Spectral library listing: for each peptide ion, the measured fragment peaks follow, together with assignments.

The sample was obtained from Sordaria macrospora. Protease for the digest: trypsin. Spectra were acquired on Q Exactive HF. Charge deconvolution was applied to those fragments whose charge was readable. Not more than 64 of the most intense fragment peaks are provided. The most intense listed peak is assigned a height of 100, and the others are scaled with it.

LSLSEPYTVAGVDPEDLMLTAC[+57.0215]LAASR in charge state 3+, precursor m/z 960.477
199.107 / 4 int. EP-CO; 201.124 / 9 b2; 215.139 / 3 int. LT; 217.081 / 4 int. SE; 217.137 / 7
227.102 / 9 int. EP; 228.134 / 3 int. VAG; 233.129 / 4 int. PY-CO; 245.128 / 7 y2-NH3; 261.124 / 5 int. PY
262.152 / 27 y2; 270.146 / 5; 296.197 / 9 b3-H2O; 312.156 / 6 int. VDP; 333.188 / 49 y3
342.130 / 56 int. DPE; 344.161 / 24 int. PYT-H2O; 362.171 / 8 int. PYT; 381.177 / 8; 383.229 / 3 b4-H2O
399.188 / 10; 404.226 / 29 y4; 417.202 / 5 int. SLSE; 427.218 / 4 int. LSEP; 443.229 / 8
455.214 / 11 int. PEDL; 457.157 / 25 int. DPED; 461.240 / 6 int. PYTV; 494.258 / 3; 512.274 / 11 b5-H2O
517.311 / 16 y5; 530.283 / 9 b5; 532.279 / 5 int. PYTVA; 542.233 / 4; 570.241 / 11
586.254 / 7 int. PEDLM; 589.291 / 4; 613.247 / 5; 641.295 / 7; 659.305 / 7
677.340 / 50 y6; 684.283 / 15; 688.364 / 4; 699.336 / 3 int. PEDLML; 701.278 / 5
748.379 / 58 y7; 772.384 / 4 b7-H2O; 797.366 / 5; 803.393 / 12; 841.407 / 5
849.427 / 100 y8; 944.488 / 5; 954.481 / 3 prec-H2O+++; 962.509 / 71 y9; 972.505 / 6 b9-H2O
990.509 / 5 b9; 1093.548 / 37 y10; 1144.525 / 6; 1199.612 / 3; 1206.645 / 6 y11
1217.641 / 3 b12; 1321.654 / 4 y12; 1332.656 / 5; 1547.738 / 8
Match probability: 99%

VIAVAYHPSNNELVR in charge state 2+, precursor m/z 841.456
136.076 / 6 immonium Y; 143.118 / 5 int. AV-CO; 158.093 / 2 y1-NH3; 164.118 / 3; 171.113 / 6 int. AV
175.119 / 21 y1; 185.129 / 3 int. IA; 185.165 / 29 a2; 213.160 / 35 b2; 222.747 / 2
235.121 / 6 int. HP; 239.176 / 3; 242.151 / 9 int. AVA; 270.182 / 2; 273.134 / 6 int. YH-CO
284.104 / 2; 284.198 / 55 b3; 301.130 / 9 int. YH; 313.225 / 3; 326.135 / 4
334.177 / 3 int. VAY; 341.220 / 10; 344.148 / 4; 354.158 / 3; 355.234 / 17 int. IAVA
355.274 / 6 a4; 372.168 / 7 int. AYH; 383.267 / 11 b4; 387.271 / 5 y3; 405.213 / 6 int. AVAY
409.283 / 2; 415.185 / 4; 426.310 / 3 a5; 441.177 / 2; 443.241 / 2
447.264 / 3; 454.303 / 13 b5; 471.237 / 3 int. VAYH; 490.304 / 2; 501.269 / 3
504.282 / 4; 514.278 / 2; 518.298 / 10; 542.275 / 3; 546.335 / 5
555.245 / 4; 572.345 / 3; 589.376 / 2 a6; 617.367 / 7 b6; 655.355 / 3
669.360 / 3; 709.406 / 3; 726.432 / 8 a7; 754.426 / 11 b7; 831.434 / 5 y7
911.468 / 2 y8-NH3; 928.486 / 100 y8; 1037.526 / 4; 1065.545 / 33 y9; 1228.608 / 17 y10
1299.644 / 18 y11; 1398.718 / 2 y12; 1469.752 / 5 y13; 1681.912 / 41 prec
Match probability: 99%

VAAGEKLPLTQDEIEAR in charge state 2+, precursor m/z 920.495
129.067 / 1 int. AG; 129.103 / 40; 136.076 / 1; 143.118 / 3 a2; 171.113 / 9 b2
171.931 / 1; 175.120 / 8 y1; 179.615 / 1; 183.149 / 2; 187.072 / 3 int. GE
240.135 / 10 int. EK-H2O; 242.150 / 2 b3; 246.156 / 18 y2; 255.133 / 2; 258.109 / 8 int. AGE
258.144 / 3 int. EK; 297.157 / 1 int. GEK-H2O; 299.172 / 2 b4; 315.166 / 3 int. GEK; 329.146 / 8 int. AAGE
348.113 / 1; 357.181 / 2; 371.232 / 2 int. EKL; 383.194 / 2; 386.204 / 6 int. AGEK
400.220 / 6 a5; 410.198 / 2 b5-H2O; 428.206 / 11 b5; 457.242 / 2; 481.279 / 2
488.285 / 3 y4; 499.292 / 6; 538.304 / 2 b6-H2O; 556.308 / 6 b6; 570.328 / 3
617.327 / 11 y5; 641.397 / 6 a7; 651.381 / 18 b7-H2O; 669.394 / 42 b7; 691.127 / 1
860.414 / 1 y7; 961.456 / 5 y8; 1074.526 / 2 y9; 1171.305 / 2; 1171.595 / 100 y10
1284.676 / 22 y11; 1412.766 / 2 y12; 1509.138 / 2; 1561.277 / 3
Match probability: 99%

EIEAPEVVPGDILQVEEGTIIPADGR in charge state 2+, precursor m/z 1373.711
197.129 / 10 int. VP; 199.108 / 7 int. PE-CO; 201.088 / 9 int. EA; 215.139 / 9 a2; 225.123 / 9 b2-H2O
227.103 / 41 int. PE; 229.119 / 4 int. EV; 232.141 / 39 y2; 243.134 / 6 b2; 244.130 / 3
270.111 / 5 int. PGD; 298.140 / 6 int. EAP; 298.177 / 7; 314.172 / 3 int. IEA; 326.172 / 59 int. PEV
347.168 / 3 y3; 354.166 / 8 b3-H2O; 372.177 / 8 b3; 383.194 / 3 int. PGDI; 397.203 / 4
397.256 / 6; 425.246 / 19; 427.182 / 3 int. EAPE; 443.212 / 5 b4; 455.216 / 6
468.283 / 2; 496.279 / 7 int. PGDIL; 497.263 / 4; 498.243 / 1; 508.246 / 3
515.258 / 100 y5; 526.250 / 4; 536.275 / 1; 542.284 / 3; 554.283 / 8
568.301 / 3; 607.310 / 3; 624.336 / 4 int. PGDILQ; 625.320 / 5; 628.343 / 25 y6
651.304 / 3 b6-H2O; 667.366 / 4; 669.312 / 3 b6; 723.406 / 5; 738.401 / 1
740.385 / 1 a7; 741.425 / 6 y7; 754.362 / 4; 768.380 / 11 b7; 796.415 / 2
842.466 / 1 y8; 849.424 / 1; 867.450 / 11 b8; 899.495 / 10 y9; 1028.540 / 5 y10
1157.586 / 7 y11; 1158.567 / 1; 1256.648 / 3 y12; 1365.718 / 1; 1384.707 / 3 y13
1497.776 / 3; 1610.870 / 1 y15; 1879.981 / 23 y18; 1980.047 / 3
Match probability: 99%